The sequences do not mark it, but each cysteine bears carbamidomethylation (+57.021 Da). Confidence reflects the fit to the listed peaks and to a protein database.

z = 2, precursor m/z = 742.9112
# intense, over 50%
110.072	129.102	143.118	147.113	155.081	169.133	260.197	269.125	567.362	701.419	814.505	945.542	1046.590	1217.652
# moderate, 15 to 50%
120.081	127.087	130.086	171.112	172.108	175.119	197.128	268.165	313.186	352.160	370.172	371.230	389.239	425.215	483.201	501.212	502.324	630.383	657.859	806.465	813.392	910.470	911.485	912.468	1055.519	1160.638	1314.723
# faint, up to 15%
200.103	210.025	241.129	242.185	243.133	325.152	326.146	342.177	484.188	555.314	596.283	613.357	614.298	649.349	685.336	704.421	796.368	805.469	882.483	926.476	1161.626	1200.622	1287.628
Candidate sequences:
#1 GLPGNTMLAQIELK [high, 99%]
Modified residues: none
Theoretical neutral mass: 1483.8069 Da
Share of listed intensity explained: 68%
Cleavages seen: 12 of 13
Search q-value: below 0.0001
Residues whose order the peaks leave open: G1-L2
Peak annotations: 127.087 internal-PG-CO, 129.102 y1-H2O, 130.086 y1-NH3, 143.118 a2, 147.113 y1, 155.081 internal-PG, 171.112 b2, 172.108 internal-AQ-CO, 200.103 internal-AQ, 242.185 y2-H2O, 243.133 internal-IE, 260.197 y2, 268.165 b3, 269.125 internal-PGN, 313.186 internal-LAQ, 370.172 internal-PGNT, 371.230 y3-H2O, 389.239 y3, 501.212 internal-PGNTM, 502.324 y4, 613.357 y5-NH3, 614.298 internal-PGNTML, 630.383 y5, 649.349 y12-NH3++, 657.859 y12++, 701.419 y6, 814.505 y7, 945.542 y8, 1046.590 y9, 1160.638 y10, 1200.622 y11-NH3, 1217.652 y11, 1314.723 y12

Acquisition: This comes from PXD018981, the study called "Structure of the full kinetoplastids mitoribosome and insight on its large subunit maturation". Organisms in this study: Leishmania tarentolae and Trypanosoma cruzi cruzi. Enzymatic digestion was performed using trypsin. MS instrument: Q Exactive | fragmentation: HCD.